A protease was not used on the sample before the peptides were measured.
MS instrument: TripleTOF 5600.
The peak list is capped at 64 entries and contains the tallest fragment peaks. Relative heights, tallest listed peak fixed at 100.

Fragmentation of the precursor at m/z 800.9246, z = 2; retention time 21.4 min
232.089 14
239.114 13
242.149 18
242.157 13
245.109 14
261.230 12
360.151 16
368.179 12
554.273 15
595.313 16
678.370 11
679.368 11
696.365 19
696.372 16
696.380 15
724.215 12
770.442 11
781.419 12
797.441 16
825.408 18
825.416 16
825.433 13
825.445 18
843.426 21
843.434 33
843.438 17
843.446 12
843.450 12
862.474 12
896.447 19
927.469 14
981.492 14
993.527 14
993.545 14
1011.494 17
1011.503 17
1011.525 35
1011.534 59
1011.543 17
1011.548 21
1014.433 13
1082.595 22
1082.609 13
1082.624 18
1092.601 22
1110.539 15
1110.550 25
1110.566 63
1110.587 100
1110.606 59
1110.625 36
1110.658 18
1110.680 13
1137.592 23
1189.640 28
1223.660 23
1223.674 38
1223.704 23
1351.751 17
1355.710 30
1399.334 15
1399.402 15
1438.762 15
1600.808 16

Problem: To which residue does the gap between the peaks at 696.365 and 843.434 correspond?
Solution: Here the gap is 147.069, a match for phenylalanine (F) with its residue mass of 147.068.

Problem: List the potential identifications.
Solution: LTSGVHTFPAVLQSSG (firm)

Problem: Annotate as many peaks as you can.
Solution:
  1110.587 b(11)
  1223.674 b(12)
  1011.525 b(10)
  843.434 b(8)
  1082.595 a(11)
  696.365 b(7)
  360.151 y(4)-H2O
  595.313 b(6)
  1438.762 b(14)
  232.089 y(3)-H2O
  825.433 b(8)-H2O

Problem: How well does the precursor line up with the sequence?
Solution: Referenced to the computed m/z of 800.9201, the error is +5.6 ppm.

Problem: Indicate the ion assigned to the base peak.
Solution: m/z 1110.587 is identified as b(11), representing the first 11 residues (LTSGVHTFPAV), charge 1+.

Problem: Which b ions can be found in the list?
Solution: b6, b7, b8, b10, b11, b12 and b14.

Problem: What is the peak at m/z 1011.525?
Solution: m/z: 1011.525 | Ion: b(10) | Description: the first 10 residues (LTSGVHTFPA), charge 1+